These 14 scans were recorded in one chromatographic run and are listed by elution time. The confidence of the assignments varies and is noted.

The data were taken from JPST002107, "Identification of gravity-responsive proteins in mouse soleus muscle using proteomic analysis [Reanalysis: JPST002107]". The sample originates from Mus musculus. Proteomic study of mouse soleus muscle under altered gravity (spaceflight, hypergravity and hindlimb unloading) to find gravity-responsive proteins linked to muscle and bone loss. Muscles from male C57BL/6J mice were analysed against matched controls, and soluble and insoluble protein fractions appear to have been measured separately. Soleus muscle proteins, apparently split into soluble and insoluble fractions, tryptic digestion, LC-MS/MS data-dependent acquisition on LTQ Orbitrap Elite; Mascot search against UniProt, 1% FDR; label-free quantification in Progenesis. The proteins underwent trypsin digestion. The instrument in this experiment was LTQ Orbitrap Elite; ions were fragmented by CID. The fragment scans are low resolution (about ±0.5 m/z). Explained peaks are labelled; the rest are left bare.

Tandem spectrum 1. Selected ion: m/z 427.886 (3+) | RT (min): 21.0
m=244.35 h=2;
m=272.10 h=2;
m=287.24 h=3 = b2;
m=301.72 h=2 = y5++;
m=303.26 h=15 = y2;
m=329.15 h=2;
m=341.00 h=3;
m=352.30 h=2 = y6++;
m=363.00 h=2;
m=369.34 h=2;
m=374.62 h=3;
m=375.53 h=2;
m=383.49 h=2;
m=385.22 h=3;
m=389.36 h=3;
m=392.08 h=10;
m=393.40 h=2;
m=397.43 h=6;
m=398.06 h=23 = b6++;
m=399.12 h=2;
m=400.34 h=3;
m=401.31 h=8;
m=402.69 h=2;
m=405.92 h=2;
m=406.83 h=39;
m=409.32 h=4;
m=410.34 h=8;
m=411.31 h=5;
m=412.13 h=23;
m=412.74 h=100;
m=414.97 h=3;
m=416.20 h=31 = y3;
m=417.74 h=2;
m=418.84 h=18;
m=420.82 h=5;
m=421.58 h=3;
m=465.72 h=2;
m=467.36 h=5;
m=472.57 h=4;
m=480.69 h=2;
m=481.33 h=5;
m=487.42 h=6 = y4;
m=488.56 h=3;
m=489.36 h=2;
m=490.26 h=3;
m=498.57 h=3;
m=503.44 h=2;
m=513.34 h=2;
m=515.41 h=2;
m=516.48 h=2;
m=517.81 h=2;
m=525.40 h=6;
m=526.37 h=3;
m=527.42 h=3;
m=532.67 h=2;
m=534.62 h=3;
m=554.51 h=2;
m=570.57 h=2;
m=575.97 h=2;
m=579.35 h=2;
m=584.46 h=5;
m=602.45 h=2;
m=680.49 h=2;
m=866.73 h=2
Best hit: [+57.0215]-TKYETDAIQR
Reliability: toss-up, 40%
Competing matches: TK[+57.0215]YETDAIQR (long shot, 30%); TKYE[+57.0215]TDAIQR (long shot, 5%)
The peaks do not settle the modification site.

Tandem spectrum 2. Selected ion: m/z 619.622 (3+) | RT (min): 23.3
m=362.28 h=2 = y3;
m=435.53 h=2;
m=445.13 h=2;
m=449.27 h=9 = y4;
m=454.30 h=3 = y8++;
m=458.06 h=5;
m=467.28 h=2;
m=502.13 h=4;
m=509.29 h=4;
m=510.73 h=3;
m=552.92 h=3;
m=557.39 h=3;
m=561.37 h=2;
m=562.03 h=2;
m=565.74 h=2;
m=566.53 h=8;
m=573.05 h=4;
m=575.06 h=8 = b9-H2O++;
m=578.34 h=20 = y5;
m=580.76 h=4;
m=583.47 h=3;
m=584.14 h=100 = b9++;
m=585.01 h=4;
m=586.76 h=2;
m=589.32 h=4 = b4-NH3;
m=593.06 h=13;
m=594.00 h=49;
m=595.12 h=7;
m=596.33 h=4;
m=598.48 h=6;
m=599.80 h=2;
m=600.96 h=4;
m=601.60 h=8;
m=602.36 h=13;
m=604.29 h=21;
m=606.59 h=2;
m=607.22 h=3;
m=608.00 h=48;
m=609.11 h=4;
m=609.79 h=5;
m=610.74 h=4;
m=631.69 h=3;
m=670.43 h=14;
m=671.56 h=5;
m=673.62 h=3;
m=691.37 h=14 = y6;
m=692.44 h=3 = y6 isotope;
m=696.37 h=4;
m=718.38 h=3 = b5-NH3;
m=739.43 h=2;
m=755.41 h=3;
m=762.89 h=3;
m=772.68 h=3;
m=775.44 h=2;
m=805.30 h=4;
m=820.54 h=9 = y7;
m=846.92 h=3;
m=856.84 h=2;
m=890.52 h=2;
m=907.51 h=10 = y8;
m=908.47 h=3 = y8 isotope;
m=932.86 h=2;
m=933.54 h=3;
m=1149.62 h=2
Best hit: QK[+57.0215]YEESQSELESSQK
Reliability: toss-up, 40%
Competing matches: [+57.0215]-QKYEESQSELESSQK (long shot, 20%); QKYE[+57.0215]ESQSELESSQK (long shot, 10%)
The peaks do not settle the modification site.

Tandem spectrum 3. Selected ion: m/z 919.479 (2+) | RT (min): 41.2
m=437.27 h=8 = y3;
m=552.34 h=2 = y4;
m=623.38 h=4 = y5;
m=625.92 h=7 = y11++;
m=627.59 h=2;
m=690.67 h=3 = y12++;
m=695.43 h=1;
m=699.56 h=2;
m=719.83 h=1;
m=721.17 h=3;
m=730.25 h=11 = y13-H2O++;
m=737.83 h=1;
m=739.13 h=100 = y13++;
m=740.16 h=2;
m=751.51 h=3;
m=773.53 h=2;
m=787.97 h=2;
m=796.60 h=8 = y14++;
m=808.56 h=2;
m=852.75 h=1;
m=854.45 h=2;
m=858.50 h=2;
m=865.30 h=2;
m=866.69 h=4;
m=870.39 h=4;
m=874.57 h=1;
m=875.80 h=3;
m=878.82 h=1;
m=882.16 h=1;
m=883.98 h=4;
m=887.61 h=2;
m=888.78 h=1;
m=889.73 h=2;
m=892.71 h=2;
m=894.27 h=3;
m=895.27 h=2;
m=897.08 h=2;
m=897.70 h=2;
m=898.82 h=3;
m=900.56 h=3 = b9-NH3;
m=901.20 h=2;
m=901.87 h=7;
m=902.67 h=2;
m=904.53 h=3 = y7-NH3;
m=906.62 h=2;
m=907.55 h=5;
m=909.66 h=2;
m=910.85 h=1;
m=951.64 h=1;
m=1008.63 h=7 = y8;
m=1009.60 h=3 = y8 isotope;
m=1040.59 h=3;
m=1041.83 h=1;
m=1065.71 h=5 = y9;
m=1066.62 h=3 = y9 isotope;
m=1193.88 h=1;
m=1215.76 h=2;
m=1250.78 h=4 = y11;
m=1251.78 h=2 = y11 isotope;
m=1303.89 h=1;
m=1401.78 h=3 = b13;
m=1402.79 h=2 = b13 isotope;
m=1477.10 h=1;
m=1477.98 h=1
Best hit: VFDPEGKGSLK[+57.0215]ADYVR
Reliability: toss-up, 60%
Competing matches: VFDPEGK[+57.0215]GSLKADYVR (long shot, 10%)
The peaks do not settle the modification site.

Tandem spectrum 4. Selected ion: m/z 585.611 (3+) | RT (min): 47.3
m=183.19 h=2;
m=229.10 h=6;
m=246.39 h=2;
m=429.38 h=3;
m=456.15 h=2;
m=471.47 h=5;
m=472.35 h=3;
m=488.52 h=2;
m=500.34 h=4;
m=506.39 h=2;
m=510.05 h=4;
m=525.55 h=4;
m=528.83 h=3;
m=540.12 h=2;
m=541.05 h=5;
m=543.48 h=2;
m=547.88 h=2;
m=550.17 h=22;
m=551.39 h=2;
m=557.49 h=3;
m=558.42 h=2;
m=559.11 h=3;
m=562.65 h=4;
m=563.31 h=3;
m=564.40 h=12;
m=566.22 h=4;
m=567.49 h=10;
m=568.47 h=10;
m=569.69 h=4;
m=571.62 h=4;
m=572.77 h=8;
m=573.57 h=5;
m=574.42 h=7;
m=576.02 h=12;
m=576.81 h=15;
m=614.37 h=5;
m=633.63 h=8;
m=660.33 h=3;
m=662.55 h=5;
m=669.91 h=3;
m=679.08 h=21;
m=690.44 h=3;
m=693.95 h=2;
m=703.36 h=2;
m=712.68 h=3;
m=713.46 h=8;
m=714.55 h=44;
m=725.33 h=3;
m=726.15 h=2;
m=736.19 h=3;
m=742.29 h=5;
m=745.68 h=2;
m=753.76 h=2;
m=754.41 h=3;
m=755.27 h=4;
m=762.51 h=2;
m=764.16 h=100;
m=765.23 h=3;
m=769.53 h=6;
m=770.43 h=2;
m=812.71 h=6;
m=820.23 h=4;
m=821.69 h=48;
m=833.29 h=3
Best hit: none found

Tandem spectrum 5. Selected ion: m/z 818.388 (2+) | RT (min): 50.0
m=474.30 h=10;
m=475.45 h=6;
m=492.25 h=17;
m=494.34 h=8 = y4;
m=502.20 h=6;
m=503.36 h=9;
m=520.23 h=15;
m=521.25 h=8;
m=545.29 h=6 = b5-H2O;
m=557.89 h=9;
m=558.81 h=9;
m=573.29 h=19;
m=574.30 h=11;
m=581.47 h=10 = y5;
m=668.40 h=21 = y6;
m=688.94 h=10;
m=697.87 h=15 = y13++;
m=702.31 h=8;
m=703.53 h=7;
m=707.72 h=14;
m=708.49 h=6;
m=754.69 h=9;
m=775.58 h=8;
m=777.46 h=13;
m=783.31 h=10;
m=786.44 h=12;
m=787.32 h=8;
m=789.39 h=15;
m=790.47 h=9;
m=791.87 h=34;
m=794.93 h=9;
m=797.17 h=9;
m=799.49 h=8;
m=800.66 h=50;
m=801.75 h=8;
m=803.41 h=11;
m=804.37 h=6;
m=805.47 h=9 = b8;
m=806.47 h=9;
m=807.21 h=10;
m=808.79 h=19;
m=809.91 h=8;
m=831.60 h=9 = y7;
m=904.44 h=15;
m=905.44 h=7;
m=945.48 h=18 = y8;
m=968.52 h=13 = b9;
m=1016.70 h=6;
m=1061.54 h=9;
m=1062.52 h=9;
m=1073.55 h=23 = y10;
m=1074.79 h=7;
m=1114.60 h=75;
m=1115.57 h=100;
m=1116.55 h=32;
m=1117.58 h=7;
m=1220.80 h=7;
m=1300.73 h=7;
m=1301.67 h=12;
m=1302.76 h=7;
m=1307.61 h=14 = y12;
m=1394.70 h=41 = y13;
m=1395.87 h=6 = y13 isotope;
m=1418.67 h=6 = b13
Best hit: [+57.0215]-ALSSM[+15.9949]GANYSSYLAK
Reliability: likely, 65%

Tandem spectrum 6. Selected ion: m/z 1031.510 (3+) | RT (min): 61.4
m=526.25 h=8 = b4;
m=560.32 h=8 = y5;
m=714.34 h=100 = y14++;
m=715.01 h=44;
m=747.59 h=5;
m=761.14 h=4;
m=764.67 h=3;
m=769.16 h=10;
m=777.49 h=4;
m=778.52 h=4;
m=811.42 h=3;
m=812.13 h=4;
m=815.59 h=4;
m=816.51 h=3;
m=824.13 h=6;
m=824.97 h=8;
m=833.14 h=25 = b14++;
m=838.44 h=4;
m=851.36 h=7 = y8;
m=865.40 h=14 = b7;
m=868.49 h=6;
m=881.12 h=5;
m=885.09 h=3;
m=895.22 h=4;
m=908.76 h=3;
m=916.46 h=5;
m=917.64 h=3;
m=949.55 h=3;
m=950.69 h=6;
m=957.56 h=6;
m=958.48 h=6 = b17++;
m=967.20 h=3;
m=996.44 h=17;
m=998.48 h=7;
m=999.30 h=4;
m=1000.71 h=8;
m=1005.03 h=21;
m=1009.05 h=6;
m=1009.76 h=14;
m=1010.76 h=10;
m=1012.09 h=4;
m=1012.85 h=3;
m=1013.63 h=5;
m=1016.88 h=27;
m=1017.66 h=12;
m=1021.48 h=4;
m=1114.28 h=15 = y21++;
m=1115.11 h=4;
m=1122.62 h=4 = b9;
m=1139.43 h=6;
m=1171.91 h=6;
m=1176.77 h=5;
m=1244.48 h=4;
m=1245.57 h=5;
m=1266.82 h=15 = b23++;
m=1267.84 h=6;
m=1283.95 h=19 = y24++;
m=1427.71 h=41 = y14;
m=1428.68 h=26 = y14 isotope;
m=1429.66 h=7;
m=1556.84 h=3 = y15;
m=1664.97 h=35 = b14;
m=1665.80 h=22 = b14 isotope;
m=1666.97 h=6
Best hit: HFIQPQNPC[+57.0215]GSRLQ[+0.9840]PPGPEVSGFPSQTK at M+1
Reliability: very likely, 85%
Cleavages seen: 8 of 27
Species: Mus musculus

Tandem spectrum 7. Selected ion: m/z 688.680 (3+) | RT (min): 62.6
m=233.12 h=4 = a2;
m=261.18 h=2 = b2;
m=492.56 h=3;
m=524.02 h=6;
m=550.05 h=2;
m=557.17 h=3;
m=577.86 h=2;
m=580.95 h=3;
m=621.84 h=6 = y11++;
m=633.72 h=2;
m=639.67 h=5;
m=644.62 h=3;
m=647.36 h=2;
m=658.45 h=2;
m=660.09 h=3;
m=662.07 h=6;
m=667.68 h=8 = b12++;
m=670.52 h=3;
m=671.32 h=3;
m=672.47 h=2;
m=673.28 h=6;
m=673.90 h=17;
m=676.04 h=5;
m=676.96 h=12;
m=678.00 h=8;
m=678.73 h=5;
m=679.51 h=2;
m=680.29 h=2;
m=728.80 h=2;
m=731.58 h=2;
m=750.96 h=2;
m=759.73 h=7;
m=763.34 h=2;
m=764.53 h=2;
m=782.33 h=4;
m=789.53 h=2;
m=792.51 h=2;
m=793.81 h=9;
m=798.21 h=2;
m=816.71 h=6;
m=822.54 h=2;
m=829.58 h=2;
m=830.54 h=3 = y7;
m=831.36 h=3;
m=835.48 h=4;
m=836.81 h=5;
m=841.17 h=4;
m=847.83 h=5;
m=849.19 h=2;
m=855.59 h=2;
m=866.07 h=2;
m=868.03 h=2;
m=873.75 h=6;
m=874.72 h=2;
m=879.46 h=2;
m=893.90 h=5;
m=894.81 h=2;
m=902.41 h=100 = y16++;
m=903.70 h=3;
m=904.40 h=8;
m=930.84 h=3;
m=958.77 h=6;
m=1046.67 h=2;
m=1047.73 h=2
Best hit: FLGNNYLEEGPVGN[+0.9840]DIRR
Reliability: very likely, 85%
Cleavages seen: 4 of 17
Species: Mus musculus

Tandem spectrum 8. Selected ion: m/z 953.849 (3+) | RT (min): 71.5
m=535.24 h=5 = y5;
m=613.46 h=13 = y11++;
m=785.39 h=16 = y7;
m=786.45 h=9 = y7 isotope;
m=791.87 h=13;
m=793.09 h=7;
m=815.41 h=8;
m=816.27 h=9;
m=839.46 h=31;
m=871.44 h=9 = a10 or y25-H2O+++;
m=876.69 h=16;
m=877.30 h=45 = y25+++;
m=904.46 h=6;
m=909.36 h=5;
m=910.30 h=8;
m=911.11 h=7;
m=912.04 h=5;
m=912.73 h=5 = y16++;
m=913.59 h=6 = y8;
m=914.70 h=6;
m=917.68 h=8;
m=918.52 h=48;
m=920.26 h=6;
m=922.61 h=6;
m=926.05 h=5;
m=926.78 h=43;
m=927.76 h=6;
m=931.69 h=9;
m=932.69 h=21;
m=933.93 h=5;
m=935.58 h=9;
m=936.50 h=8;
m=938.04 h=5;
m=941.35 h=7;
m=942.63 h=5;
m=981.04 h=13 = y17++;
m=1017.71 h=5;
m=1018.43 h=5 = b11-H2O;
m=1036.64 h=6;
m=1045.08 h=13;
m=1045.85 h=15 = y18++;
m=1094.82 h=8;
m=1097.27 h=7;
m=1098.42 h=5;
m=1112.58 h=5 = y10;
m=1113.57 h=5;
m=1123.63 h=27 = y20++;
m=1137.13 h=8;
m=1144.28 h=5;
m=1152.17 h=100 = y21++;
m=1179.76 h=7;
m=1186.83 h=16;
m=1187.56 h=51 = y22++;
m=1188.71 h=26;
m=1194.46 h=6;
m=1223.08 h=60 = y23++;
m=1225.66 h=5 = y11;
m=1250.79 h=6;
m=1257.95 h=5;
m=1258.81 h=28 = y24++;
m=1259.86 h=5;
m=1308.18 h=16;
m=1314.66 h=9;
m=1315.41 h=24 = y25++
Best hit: MVLAAAGGVEHQ[+0.9840]QLLDLAQKHLSSVSR
Reliability: toss-up, 40%
Competing matches: MVLAAAGGVEHQQ[+0.9840]LLDLAQKHLSSVSR (long shot, 35%); MVLAAAGGVEHQQLLDLAQ[+0.9840]KHLSSVSR (long shot, 5%)
The peaks do not settle the modification site.
Species: Mus musculus

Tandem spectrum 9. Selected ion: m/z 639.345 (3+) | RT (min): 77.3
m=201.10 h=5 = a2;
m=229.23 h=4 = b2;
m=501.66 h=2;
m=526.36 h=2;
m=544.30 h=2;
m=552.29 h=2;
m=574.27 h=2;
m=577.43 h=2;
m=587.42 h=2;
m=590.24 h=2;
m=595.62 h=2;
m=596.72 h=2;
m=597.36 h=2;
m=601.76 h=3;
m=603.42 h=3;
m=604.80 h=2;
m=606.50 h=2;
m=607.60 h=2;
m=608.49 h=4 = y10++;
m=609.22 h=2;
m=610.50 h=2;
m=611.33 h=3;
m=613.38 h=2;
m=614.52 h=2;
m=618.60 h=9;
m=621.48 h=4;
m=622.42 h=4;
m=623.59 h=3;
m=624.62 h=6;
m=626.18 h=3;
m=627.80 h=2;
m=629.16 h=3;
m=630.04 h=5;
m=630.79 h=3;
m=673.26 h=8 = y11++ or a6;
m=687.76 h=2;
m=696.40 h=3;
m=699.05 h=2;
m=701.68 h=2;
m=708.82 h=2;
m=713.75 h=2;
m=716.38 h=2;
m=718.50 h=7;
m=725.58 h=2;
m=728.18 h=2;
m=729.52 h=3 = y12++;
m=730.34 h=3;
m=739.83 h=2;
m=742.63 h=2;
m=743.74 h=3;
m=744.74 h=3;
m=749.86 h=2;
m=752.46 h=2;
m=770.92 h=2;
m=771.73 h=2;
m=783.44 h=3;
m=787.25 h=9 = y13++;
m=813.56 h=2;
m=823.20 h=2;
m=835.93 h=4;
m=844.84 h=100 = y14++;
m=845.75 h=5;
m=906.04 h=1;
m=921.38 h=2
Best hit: DIDDLELTLAKVEK[+57.0215]EK
Reliability: toss-up, 40%
Competing matches: DIDDLELTLAKVEKE[+57.0215]K (long shot, 15%); DIDDLELTLAKVE[+57.0215]KEK (long shot, 10%); DIDDLELTLAK[+57.0215]VEKEK (long shot, 5%)
The peaks do not settle the modification site.

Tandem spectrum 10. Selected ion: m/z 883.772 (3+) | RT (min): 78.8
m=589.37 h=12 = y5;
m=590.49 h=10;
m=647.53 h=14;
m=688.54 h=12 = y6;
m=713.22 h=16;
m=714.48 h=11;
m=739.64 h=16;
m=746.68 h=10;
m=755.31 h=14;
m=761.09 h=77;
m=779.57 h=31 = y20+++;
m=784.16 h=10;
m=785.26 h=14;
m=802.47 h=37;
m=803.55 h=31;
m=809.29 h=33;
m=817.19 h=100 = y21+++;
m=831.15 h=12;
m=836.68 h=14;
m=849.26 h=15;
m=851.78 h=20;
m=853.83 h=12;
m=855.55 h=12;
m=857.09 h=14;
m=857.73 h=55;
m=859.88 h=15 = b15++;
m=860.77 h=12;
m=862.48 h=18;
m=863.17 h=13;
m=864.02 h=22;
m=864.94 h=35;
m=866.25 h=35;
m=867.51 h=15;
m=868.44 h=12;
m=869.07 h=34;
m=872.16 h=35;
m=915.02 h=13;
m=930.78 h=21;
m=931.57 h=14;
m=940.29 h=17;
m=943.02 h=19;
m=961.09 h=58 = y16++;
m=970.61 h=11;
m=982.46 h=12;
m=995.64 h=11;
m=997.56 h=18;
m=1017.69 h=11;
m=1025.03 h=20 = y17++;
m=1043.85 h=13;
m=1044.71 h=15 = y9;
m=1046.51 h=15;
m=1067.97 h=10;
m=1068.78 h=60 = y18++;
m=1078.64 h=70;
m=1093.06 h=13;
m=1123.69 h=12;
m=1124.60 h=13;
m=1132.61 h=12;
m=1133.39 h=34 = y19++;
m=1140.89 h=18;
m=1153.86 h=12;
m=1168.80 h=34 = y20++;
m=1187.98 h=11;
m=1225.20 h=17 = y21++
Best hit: AELAESKC[+57.0215]SELEEELKN[+0.9840]VTNNLK
Reliability: toss-up, 50%
Competing matches: AELAESKC[+57.0215]SELEEELKNVTN[+0.9840]NLK (long shot, 20%); AELAESKC[+57.0215]SELEEELKNVTNN[+0.9840]LK (long shot, 15%)
The peaks do not settle the modification site.
Species: Mus musculus

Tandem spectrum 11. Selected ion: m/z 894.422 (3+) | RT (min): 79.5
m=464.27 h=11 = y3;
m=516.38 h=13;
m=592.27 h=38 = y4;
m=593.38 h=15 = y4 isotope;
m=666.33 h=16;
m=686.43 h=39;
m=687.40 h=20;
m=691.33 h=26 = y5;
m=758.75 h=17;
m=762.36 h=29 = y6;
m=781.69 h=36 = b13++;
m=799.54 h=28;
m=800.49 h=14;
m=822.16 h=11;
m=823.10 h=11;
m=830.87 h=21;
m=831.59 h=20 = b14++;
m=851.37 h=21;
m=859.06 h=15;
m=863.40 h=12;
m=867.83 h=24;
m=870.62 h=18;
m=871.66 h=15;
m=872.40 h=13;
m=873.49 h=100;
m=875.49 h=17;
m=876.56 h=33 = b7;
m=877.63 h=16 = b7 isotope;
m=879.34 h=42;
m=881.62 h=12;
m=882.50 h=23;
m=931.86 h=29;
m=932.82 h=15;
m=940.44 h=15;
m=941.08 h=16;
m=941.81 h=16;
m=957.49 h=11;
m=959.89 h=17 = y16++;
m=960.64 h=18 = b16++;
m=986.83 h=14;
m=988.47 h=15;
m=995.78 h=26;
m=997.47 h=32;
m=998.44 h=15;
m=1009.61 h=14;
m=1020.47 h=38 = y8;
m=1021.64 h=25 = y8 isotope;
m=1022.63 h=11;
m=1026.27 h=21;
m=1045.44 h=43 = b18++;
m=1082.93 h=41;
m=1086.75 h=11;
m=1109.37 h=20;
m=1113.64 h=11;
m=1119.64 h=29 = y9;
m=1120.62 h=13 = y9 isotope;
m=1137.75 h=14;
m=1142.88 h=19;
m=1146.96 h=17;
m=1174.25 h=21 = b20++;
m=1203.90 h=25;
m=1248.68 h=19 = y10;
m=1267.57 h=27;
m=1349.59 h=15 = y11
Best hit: KK[+58.0055]M[+15.9949]DADLSQLQTEVEEAVQEC[+57.0215]R
Reliability: long shot, 35%
Competing matches: K[+58.0055]KM[+15.9949]DADLSQLQTEVEEAVQEC[+57.0215]R (long shot, 35%)
The peaks do not settle the modification site.

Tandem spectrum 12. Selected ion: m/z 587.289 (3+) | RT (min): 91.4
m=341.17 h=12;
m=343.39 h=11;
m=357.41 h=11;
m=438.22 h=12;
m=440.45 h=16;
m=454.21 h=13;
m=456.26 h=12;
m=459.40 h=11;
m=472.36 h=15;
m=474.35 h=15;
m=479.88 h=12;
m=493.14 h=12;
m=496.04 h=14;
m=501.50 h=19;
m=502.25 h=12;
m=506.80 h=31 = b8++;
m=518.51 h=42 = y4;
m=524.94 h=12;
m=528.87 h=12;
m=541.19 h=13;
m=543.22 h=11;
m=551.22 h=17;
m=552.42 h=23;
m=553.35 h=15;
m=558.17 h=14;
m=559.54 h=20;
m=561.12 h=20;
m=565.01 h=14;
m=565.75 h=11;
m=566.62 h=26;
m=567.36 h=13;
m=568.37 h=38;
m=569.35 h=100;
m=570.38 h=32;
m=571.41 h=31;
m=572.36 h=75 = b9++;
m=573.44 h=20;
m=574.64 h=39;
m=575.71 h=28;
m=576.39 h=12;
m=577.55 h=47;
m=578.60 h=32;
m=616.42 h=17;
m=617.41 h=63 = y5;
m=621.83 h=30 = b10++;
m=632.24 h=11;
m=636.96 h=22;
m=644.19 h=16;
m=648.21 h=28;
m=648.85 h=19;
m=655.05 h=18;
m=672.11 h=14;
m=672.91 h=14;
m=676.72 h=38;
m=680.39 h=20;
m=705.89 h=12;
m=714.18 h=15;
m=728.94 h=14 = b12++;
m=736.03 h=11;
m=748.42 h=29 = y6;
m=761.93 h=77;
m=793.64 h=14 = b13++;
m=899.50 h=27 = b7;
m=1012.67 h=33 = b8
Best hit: [+57.0215]-LQNEIEDLMVDVER
Reliability: long shot, 25%
Competing matches: LQNE[+57.0215]IEDLMVDVER (long shot, 10%)
The peaks do not settle the modification site.

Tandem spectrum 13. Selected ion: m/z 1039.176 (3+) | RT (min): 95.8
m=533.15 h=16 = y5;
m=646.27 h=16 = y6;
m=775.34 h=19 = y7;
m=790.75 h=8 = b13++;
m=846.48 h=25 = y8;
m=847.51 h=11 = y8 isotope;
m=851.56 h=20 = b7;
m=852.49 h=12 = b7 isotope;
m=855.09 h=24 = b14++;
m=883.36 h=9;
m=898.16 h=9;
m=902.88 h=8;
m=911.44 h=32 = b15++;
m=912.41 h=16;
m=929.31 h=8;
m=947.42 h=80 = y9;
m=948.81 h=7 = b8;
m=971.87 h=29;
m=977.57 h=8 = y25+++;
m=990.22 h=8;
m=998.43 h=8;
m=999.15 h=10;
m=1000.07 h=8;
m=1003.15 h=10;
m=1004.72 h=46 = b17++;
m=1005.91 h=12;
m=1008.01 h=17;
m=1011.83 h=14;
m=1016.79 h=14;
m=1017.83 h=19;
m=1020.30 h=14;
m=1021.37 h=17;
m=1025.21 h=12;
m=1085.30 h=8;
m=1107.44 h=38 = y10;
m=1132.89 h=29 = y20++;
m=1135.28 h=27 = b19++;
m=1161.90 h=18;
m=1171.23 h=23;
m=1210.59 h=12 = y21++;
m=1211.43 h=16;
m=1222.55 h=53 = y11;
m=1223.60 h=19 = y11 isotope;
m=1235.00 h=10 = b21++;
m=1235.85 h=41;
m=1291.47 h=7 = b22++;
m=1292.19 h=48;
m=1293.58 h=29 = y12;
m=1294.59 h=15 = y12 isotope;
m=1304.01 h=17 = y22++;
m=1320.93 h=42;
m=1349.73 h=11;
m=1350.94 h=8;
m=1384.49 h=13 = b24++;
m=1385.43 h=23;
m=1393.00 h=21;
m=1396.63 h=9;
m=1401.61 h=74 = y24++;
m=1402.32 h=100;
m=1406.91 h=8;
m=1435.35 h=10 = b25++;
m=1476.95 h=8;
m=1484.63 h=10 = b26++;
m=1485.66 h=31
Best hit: LAQPVWRPPEFEEELADC[+57.0215]TAELGETVK at M+1
Reliability: very likely, 90%
Cleavages seen: 19 of 26
Species: Mus musculus

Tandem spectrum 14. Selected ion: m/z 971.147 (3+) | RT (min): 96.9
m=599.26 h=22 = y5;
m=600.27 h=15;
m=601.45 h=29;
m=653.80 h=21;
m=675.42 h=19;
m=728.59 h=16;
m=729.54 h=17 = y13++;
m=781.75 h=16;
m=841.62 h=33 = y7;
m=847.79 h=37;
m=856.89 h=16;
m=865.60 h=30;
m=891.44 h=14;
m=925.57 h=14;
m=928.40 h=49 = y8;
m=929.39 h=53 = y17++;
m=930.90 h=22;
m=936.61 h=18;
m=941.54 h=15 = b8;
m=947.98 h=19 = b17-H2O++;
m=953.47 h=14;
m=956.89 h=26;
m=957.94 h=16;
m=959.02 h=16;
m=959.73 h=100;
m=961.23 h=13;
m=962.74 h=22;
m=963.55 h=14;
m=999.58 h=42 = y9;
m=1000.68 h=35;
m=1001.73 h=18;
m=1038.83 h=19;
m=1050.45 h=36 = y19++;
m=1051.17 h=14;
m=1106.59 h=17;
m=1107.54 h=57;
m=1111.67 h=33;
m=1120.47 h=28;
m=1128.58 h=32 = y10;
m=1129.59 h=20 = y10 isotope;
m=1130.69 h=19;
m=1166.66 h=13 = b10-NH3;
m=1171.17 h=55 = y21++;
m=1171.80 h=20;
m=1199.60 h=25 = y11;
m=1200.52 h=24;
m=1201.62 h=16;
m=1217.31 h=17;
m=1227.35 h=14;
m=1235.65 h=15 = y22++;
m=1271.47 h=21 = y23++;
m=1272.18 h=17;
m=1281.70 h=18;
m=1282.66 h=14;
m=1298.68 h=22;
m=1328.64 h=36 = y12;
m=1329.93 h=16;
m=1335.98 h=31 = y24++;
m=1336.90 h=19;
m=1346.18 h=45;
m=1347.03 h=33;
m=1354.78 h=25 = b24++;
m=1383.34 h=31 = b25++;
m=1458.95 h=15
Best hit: QLEAEKLELQ[+0.9840]SALEEAEASLEHEEGK
Reliability: likely, 75%
Competing matches: QLEAEKLELQSALEEAEASLEHEEGK at M+1 (long shot, 5%)
Deamidation and a 13C precursor both add about 1 Da.